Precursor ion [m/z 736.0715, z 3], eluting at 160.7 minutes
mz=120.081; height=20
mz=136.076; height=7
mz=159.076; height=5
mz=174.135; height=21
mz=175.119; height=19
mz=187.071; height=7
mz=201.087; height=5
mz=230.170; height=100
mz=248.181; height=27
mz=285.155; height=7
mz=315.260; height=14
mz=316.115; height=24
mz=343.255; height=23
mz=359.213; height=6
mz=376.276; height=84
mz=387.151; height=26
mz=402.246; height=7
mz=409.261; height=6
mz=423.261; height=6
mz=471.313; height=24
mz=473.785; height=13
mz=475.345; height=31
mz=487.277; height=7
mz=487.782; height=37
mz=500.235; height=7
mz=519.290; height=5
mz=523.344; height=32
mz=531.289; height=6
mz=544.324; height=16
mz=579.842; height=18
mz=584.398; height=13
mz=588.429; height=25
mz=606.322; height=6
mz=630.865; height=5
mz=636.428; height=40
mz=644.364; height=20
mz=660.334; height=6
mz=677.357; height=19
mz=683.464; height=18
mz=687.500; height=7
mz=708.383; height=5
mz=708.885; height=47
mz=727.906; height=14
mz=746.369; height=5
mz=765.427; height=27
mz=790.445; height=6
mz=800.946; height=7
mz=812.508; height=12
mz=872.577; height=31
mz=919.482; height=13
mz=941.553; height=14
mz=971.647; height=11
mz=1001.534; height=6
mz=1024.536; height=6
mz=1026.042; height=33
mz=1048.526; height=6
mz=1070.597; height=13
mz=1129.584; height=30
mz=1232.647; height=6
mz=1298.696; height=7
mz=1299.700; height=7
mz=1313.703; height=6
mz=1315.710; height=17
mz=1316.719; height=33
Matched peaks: y1 175.119; y5 519.290; y6 606.322; y7 677.357; y8 790.445; y9 919.482; y10 1048.526; y12 1232.647; b1 359.213; b3^2 423.261; b4^2 487.782; b5^2 544.324; b6^2 579.842; b7^2 644.364; b8^2 708.885; b9^2 765.427; b10^2 800.946; y7-17 660.334; cleaved tag 230.170
Proposed peptide: (tmt)-EK(tmt)EELAEELASSLSGR 99%
Mods: a TMT 6/10/11-plex tag on the N-terminus and a TMT 6/10/11-plex tag on K2 | Chemical formula: C88[13C]8H162N22[15N]2O34 | Share of listed intensity explained: 33% | Protein's organism: Homo sapiens | Neutral mass: 2205.193 Da | Order not fixed by the main ion series: K2-E3, S12-G15

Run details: The sample was obtained from Homo sapiens. Conditions of this sample: material: lung tissue; clinical group: never-smoker lung adenocarcinoma without EGFR or ALK alteration; extract: tryptic peptides, high-pH reversed-phase fraction, global proteome; fraction: 9. Digest: trypsin. Note that the data were acquired on Q Exactive with HCD fragmentation.